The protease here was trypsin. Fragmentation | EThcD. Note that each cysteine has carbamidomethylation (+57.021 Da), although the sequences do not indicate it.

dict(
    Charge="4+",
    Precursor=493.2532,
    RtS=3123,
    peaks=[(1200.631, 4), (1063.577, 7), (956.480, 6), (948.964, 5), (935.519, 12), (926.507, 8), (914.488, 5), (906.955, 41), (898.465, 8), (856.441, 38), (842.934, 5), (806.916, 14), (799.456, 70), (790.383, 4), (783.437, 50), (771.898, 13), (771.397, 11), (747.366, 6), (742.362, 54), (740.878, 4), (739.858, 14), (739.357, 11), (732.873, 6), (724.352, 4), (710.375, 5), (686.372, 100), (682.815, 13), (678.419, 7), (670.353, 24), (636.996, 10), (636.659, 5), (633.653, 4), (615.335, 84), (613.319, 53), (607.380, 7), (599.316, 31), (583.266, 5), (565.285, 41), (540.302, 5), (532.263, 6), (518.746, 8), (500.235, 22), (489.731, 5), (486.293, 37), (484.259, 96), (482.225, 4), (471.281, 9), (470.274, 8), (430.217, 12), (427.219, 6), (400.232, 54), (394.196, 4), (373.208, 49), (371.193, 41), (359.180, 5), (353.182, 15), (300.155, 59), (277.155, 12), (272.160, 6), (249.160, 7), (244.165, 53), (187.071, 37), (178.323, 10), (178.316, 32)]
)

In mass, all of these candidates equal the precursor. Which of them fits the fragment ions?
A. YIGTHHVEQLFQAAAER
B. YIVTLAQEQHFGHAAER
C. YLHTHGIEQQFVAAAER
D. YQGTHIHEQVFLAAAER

Best fit: B
The counts of b, y, c and z ions that match are 7 for A, 19 for B, 7 for C and 5 for D.

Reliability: 0.99
Peak identities: 394.196 -> y7^2+ | 747.366 -> y13^2+ | 532.263 -> y14^3+ | 565.285 -> y15^3+ | 359.180 -> z3 | 430.217 -> z4 | 518.746 -> z9^2+ | 583.266 -> z10^2+ | 682.815 -> z12^2+ | 739.357 -> z13^2+ | 277.155 -> b2 | 607.380 -> c5 | 678.419 -> c6 | 935.519 -> c8 | 1063.577 -> c9 | 1200.631 -> c10 | 771.397 -> c13^2+ | 806.916 -> c14^2+ | 906.955 -> c16^2+ | 249.160 -> a2 | 739.858 -> z13^2+ 13C | 771.898 -> c13^2+ 13C
Further peaks fit a co-eluting peptide: ADLAELEPK, 2+, precursor 493.26. Ions: 187.071 -> b2 | 244.165 -> y2 | 300.155 -> b3 | 371.193 -> b4 | 373.208 -> y3 | 486.293 -> y4 | 500.235 -> b5 | 613.319 -> b6 | 615.335 -> y5 | 686.372 -> y6 | 742.362 -> b7 | 799.456 -> y7 | 914.488 -> y8